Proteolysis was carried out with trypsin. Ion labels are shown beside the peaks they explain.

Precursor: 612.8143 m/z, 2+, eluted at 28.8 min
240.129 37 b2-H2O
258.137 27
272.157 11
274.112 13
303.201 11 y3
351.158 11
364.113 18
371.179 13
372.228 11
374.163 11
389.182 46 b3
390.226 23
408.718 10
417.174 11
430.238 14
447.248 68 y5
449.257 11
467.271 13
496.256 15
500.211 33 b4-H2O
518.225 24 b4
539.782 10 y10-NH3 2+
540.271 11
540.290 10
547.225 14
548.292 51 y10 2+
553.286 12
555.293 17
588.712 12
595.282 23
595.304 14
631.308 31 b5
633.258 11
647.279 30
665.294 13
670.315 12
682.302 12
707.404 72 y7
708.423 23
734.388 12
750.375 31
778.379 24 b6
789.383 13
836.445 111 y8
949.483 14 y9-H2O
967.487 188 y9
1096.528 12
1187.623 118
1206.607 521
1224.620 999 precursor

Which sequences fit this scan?
- EKMELFGSVGK - 99%